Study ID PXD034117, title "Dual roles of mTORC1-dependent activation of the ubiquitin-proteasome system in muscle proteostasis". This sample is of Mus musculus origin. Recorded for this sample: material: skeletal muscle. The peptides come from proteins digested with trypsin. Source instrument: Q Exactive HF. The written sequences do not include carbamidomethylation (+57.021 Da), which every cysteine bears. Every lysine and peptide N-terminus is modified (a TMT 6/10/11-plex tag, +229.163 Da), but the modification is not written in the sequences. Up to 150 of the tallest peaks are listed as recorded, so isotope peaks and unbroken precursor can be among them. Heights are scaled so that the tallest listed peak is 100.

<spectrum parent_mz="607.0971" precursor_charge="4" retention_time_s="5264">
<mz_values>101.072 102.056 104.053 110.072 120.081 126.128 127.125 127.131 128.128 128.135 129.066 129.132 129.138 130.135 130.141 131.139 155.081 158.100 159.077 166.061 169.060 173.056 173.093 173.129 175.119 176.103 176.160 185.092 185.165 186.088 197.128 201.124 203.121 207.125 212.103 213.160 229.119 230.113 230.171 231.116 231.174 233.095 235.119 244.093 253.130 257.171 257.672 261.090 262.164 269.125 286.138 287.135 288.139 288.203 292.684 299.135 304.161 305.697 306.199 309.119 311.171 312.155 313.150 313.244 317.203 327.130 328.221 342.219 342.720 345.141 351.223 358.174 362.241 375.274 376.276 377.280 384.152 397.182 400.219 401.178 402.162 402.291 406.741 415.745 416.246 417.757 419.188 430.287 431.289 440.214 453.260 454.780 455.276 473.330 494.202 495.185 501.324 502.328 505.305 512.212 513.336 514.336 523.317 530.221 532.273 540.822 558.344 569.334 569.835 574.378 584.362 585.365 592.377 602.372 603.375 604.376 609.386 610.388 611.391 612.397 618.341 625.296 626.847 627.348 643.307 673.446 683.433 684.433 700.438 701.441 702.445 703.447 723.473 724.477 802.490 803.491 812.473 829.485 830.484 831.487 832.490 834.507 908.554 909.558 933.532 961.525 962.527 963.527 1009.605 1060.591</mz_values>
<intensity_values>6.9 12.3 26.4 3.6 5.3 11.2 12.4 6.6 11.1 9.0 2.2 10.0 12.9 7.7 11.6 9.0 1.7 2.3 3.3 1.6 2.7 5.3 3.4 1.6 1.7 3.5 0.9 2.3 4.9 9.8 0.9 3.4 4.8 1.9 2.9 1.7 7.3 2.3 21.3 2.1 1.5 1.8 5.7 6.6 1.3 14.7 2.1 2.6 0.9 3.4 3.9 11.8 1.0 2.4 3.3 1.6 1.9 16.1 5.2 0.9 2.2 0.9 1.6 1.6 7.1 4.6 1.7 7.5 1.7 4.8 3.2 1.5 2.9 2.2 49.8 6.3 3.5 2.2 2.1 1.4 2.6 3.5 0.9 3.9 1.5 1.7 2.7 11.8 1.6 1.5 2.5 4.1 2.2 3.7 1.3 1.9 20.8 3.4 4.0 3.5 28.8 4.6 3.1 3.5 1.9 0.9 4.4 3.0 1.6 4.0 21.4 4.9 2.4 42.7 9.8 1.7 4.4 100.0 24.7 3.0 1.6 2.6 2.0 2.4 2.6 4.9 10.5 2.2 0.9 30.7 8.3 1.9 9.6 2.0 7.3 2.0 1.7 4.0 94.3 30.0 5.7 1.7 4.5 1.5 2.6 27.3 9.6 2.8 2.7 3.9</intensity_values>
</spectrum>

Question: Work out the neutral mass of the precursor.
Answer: The expression (m/z − 1.00728) × 4 evaluates to 2424.359 Da.

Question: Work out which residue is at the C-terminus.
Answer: Lysine (K).

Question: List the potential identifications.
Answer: SIATVEMVIDGATGQLPHK
Assignment confidence: very high

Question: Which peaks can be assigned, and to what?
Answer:
ion	m/z
y1	376.276
y2	513.336
y2^2	257.171
y3	610.388
y3^2	305.697
y4	723.473
y4^2	362.241
y6	908.554
y6^2	454.780
y7	1009.605
y7^2	505.305
y8^2	540.822
y9^2	569.334
y10^2	626.847
b1	317.203
b2	430.287
b3	501.324
b4	602.372
b5	701.441
b6	830.484
b7	961.525
b8	1060.591
y3-H2O	592.377
y5-NH3	834.507
y5-NH3^2	417.757
b4-H2O	584.362
b5-H2O	683.433
b6-H2O	812.473
a2	402.291
a3	473.330
a4	574.378
a5	673.446
a6	802.490
a7	933.532
int GA	129.066
int AT-H2O	155.081
int TG	159.077
int DG	173.056
int AT	173.093
int TV-CO	173.129
int VI-CO	185.165
int GQ	186.088
int TV	201.124
int MV-CO	203.121
int PH-CO	207.125
int GAT-H2O	212.103
int VI	213.160
int VE	229.119
int GAT	230.113
int MV	231.116
int EM-CO	233.095
int PH	235.119
int DGA	244.093
int EM	261.090
int TGQ-H2O	269.125
int TGQ	287.135
int DGAT	345.141
int ATGQ	358.174
int TGQL	400.219
imm. Q	101.072
imm. E	102.056
imm. M	104.053
imm. H	110.072
intact tag	230.171
reporter	126.128
reporter	127.125
reporter	127.131
reporter	128.128
reporter	128.135
reporter	129.132
reporter	129.138
reporter	130.135
reporter	130.141
reporter	131.139
intact tag+i	231.174
y2^2+i	257.672
int TGQ+i	288.139
y3^2+i	306.199
y1+i	377.280
b2+i	431.289
b3+i	502.328
y2+i	514.336
y9^2+i	569.835
b4-H2O+i	585.365
b4+i	603.375
b4+2i	604.376
y3+i	611.391
y3+2i	612.397
y10^2+i	627.348
b5-H2O+i	684.433
b5+i	702.445
b5+2i	703.447
y4+i	724.477
a6+i	803.491
b6+i	831.487
b6+2i	832.490
y6+i	909.558
b7+i	962.527
b7+2i	963.527